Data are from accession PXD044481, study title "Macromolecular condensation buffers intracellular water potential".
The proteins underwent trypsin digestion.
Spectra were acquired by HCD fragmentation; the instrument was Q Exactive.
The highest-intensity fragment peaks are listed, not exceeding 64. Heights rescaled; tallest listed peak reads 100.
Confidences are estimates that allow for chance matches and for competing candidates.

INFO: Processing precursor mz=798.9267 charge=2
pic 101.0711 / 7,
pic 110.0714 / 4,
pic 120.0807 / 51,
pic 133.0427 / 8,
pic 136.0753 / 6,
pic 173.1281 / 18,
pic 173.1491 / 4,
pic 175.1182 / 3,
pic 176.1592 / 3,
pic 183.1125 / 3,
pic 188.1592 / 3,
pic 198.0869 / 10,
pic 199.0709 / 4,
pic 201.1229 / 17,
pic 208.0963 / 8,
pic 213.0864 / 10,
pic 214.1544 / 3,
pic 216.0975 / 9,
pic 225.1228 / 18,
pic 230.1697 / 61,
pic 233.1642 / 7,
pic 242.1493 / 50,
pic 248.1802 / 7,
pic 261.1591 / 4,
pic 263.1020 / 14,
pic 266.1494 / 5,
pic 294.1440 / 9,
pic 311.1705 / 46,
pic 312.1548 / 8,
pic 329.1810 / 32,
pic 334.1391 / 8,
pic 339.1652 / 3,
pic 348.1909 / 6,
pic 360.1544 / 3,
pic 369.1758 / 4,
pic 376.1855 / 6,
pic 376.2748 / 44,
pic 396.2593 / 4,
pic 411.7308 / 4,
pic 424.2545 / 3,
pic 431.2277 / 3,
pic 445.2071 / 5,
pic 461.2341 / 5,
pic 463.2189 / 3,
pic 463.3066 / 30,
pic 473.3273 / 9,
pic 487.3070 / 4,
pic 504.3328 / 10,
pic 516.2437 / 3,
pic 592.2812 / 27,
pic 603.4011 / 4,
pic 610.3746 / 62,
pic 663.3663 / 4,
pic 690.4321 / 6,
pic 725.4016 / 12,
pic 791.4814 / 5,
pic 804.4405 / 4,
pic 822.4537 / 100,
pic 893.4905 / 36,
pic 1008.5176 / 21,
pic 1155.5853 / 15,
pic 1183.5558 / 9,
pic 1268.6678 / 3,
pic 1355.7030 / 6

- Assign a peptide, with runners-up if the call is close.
  LQSLFDAPDFSK[TMT6plex] (99%)

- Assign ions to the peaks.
  Q immonium (101.07); F immonium (120.08); internal SL-CO (173.13); internal SL-H2O (183.11); internal QS-H2O (198.09); internal SL (201.12); internal PD (213.09); a2 (214.15); internal QS (216.10); b2-NH3 (225.12); cleaved tag (230.17); internal LF-CO (233.16); b2 (242.15); internal LF (261.16); internal FD (263.10); b3-H2O (311.17); b3-NH3 (312.15); b3 (329.18); internal FDA (334.14); internal SLF (348.19); internal PDF (360.15); internal LFD (376.19); y1 (376.27); b4-H2O (424.25); internal SLFD (463.22); y2 (463.31); y3 (610.37); y4 (725.40); y5-H2O (804.44); y5 (822.45); y6 (893.49); y7 (1008.52); y8 (1155.59); y9 (1268.67); y10 (1355.70)

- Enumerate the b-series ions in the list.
  b2 and b3.